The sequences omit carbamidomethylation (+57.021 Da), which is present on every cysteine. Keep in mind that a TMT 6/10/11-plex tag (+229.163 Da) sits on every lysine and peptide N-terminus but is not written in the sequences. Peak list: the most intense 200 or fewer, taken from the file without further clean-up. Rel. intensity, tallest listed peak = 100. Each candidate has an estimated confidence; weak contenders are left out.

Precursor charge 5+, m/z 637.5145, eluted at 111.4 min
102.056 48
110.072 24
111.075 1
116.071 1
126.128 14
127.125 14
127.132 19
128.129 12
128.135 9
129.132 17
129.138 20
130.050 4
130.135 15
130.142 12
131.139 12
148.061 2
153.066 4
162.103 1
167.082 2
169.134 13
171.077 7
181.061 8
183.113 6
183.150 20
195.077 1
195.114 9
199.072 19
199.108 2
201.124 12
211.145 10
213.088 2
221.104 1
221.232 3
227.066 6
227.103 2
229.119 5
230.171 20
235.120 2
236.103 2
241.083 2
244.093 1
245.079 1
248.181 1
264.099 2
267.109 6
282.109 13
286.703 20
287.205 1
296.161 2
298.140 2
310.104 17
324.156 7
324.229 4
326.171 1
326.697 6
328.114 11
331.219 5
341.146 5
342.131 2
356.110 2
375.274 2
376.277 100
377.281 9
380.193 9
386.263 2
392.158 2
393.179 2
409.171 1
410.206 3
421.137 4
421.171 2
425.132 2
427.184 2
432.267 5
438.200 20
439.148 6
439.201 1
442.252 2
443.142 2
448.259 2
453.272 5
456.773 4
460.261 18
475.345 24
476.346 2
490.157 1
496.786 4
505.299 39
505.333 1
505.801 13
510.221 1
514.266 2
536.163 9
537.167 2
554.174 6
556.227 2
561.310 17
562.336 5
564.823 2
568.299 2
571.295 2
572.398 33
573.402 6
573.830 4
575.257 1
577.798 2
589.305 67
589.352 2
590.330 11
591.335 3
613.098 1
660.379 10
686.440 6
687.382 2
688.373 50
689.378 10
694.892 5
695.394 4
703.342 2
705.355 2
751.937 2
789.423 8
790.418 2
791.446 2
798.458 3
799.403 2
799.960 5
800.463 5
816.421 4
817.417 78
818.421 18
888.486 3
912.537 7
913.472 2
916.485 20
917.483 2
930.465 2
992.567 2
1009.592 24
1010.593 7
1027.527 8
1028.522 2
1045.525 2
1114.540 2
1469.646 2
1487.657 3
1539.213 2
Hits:
  TEEVEVES(+79.97)EEDPILEHPPENPVK (confidence 99%)
Formula: C130[13C]8H218N29[15N]2O52P
Calculated mass: 3182.5314 Da
Precursor error: +1.5 ppm
Matched intensity: 82%
Backbone bonds with an ion: 16 of 22
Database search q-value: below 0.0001
Source protein: Protein IMPACT (Impact, O55091)
Location: 130-152
Observed mass: 3182.536 Da
Stretches of unproven order: S8-D11, P12-I13, L14-E15, P18-E19
Annotation:
y1: 376.28
y2: 475.35
y3: 572.40
y3++: 286.70
y4: 686.44
y6: 912.54
y6++: 456.77
y7: 1009.59
y7++: 505.30
y8++: 573.83
y10++: 694.89
y12++: 799.96
b1: 331.22
b2: 460.26
b3: 589.31
b4: 688.37
b5: 817.42
b6: 916.49
b7: 1045.53
y5-NH3: 798.46
y6-NH3++: 448.26
y7-NH3: 992.57
y7-NH3++: 496.79
y8-H2O++: 564.82
y12-NH3++: 791.45
b2-H2O: 442.25
b3-H2O: 571.30
b5-H2O: 799.40
b8-H3PO4: 1114.54
b11-H3PO4: 1487.66
a2: 432.27
a3: 561.31
a4: 660.38
a5: 789.42
a6: 888.49
int. PI-CO: 183.15
int. PP: 195.11
int. PE-CO: 199.11
int. EV-CO: 201.12
int. PI: 211.15
int. DP: 213.09
int. ED-H2O: 227.07
int. PE: 227.10
int. EV: 229.12
int. HP: 235.12
int. EN: 244.09
int. ED: 245.08
int. EH: 267.11
int. PPE: 324.16
int. PIL: 324.23
int. DPI: 326.17
int. PEN: 341.15
int. EDP: 342.13
int. LEH: 380.19
int. PPEN: 438.20
int. PILE: 453.27
int. PILEH: 590.33
int. PILEHP: 687.38
Imm-E: 102.06
Imm-H: 110.07
cleaved tag: 230.17
reporter ion: 126.13
reporter ion: 127.13
reporter ion: 127.13
reporter ion: 128.13
reporter ion: 128.14
reporter ion: 129.13
reporter ion: 129.14
reporter ion: 130.14
reporter ion: 130.14
reporter ion: 131.14
Imm-H M+1: 111.08
y3++ M+1: 287.21
y1 M+1: 377.28
int. PPEN M+1: 439.20
y2 M+1: 476.35
y7++ M+1: 505.80
y3 M+1: 573.40
int. PILEH M+1: 591.34
b4 M+1: 689.38
y10++ M+1: 695.39
y12++ M+1: 800.46
b5 M+1: 818.42
b6 M+1: 917.48
y7 M+1: 1010.59

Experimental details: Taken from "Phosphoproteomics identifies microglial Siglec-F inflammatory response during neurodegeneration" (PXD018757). The biological material was derived from Mus musculus. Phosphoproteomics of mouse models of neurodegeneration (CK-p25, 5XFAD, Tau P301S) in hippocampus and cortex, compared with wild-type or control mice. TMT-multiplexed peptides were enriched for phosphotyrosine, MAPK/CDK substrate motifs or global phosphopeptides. Experimental condition: method: TMT labelled, phosphopeptide enrichment, LC-MS/MS. Protease for the digest: trypsin. For these spectra the fragmentation method was HCD.